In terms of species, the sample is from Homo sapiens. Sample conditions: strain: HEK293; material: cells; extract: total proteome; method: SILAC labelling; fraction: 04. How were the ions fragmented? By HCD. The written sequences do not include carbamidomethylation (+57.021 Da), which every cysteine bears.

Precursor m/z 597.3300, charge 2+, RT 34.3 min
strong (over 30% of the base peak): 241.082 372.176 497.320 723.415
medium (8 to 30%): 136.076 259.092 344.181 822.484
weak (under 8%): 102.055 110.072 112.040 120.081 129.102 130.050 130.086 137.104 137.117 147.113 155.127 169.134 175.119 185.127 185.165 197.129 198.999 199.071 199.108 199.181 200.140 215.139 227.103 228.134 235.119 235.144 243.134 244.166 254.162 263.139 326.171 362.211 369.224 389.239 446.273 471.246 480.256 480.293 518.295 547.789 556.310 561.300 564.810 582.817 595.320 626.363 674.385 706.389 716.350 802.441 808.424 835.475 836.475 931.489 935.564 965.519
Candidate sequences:
1. [+42.0106]-SELVPEPRPK - 0.99
Share of listed intensity explained: 73%
Observed mass: 1192.645 Da
Order not shown by the fragments: P7-R8
Fragment annotation: y1 (147.113), y2 (244.166), y4 (497.320), y5 (626.363), y6 (723.415), y6^2 (362.211), y7 (822.484), y8 (935.564), b1 (130.050), b2 (259.092), b3 (372.176), b4 (471.246), y1-18 (129.102), y1-17 (130.086), y4-17 (480.293), y6-17 (706.389), b2-18 (241.082), a1 (102.055), a3 (344.181), internal VP-28 (169.134), internal VP (197.129), internal PE-28 (199.108), internal EL-28 (215.139), internal PE (227.103), internal EL (243.134), internal PR (254.162), internal VPE (326.171), internal PEPR (480.256)